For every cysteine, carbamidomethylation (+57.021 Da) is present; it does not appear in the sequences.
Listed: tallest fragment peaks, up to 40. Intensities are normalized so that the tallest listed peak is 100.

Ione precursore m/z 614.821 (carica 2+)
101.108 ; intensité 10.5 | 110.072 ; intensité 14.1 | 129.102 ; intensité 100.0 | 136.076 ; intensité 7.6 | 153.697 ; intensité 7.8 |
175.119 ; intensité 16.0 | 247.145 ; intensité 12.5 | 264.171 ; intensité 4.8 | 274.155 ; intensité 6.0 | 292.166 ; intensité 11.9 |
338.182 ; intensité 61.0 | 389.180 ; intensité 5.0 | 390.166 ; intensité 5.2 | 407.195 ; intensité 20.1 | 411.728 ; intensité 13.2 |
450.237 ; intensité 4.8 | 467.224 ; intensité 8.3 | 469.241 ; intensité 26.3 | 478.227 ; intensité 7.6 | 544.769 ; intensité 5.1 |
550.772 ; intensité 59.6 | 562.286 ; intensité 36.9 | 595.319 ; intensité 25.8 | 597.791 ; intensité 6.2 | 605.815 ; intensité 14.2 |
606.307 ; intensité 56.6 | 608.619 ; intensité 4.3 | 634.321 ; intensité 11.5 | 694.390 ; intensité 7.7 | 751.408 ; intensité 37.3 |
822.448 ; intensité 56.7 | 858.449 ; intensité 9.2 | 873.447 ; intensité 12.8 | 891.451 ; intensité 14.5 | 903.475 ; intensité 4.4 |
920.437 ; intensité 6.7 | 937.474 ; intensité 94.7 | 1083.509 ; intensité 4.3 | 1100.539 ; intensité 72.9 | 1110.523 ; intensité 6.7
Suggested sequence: KYDAGVKEYR (confidence 0.99)
Chemical formula: C55H85N15O17; Theoretical neutral mass: 1227.6248 Da; Matched intensity: 77%; Bonds covered: 9 of 9; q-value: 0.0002; Neutral mass: 1227.627 Da
Ions assigned: 175.12 -> y1; 338.18 -> y2; 467.22 -> y3; 595.32 -> y4; 694.39 -> y5; 751.41 -> y6; 822.45 -> y7; 411.73 -> y7++; 937.47 -> y8; 469.24 -> y8++; 1100.54 -> y9; 550.77 -> y9++; 292.17 -> b2; 407.20 -> b3; 478.23 -> b4; 634.32 -> b6; 891.45 -> b8; 920.44 -> y8-NH3; 1083.51 -> y9-NH3; 274.16 -> b2-H2O; 389.18 -> b3-H2O; 390.17 -> b3-NH3; 873.45 -> b8-H2O; 101.11 -> a1; 264.17 -> a2; 450.24 -> a4; 605.82 -> p-H2O++; 606.31 -> p-NH3++; 136.08 -> imm(Y)

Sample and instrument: Experimental condition: organism: Loripes orbiculatus with symbionts (Candidatus Thiodiazotropha taylori, Shewanella sp.); material: gill tissue; setting: intertidal seagrass sediment. Proteins were cut into peptides with trypsin. Mass spectrometer: Q Exactive HF. Fragmentation method: HCD.